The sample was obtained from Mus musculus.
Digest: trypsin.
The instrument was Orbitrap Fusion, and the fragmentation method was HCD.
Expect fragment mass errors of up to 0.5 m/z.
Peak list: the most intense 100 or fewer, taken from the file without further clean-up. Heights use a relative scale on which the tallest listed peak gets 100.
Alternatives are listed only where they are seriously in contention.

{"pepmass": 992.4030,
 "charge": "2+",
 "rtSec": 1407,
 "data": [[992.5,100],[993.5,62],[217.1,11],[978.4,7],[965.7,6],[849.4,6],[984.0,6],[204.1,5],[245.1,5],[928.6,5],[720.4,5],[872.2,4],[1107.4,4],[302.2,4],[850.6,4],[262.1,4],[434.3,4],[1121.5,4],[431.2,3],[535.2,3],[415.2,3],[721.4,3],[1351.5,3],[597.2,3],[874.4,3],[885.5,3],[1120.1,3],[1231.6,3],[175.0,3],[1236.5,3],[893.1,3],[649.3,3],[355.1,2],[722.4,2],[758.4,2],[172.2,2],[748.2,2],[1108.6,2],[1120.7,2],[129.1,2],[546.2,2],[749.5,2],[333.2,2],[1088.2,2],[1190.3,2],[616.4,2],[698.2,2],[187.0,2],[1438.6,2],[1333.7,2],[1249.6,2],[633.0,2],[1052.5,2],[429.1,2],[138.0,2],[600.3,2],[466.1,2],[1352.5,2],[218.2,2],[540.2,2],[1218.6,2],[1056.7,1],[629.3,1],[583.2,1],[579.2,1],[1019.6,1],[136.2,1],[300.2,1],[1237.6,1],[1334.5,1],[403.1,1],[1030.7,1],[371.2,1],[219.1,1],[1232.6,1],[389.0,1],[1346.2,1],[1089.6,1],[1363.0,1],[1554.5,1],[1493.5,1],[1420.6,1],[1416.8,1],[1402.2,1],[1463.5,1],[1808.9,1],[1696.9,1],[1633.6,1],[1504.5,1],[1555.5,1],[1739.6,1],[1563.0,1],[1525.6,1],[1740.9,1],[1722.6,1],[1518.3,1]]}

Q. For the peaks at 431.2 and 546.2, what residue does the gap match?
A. The step is 115.0; aspartate (D) has residue mass 115.0 and matches it.

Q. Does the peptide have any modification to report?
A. No modification to report.

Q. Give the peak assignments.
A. {"217.1": "a2", "978.4": "y9", "849.4": "y8", "204.1": "y2", "245.1": "b2", "720.4": "y7", "1107.4": "y10", "302.2": "b3", "850.6": "y8 isotope", "434.3": "y4", "431.2": "b4", "535.2": "y5", "721.4": "y7 isotope", "1351.5": "y12", "1236.5": "y11", "649.3": "y6", "748.2": "b7", "129.1": "y1-H2O", "546.2": "b5", "333.2": "y3", "187.0": "y2-NH3", "1438.6": "y13", "1352.5": "y12 isotope", "1218.6": "y11-H2O", "1237.6": "y11 isotope", "403.1": "a4", "1420.6": "y13-H2O", "1633.6": "b15-H2O", "1739.6": "y16", "1722.6": "y16-NH3"}

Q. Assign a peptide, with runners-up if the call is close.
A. MLGEDSDEEEEANTTEGK
Chance of being right: 99%

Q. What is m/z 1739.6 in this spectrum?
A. For m/z 1739.6, the assignment is y16: the last 16 residues (GEDSDEEEEANTTEGK), charge 1+.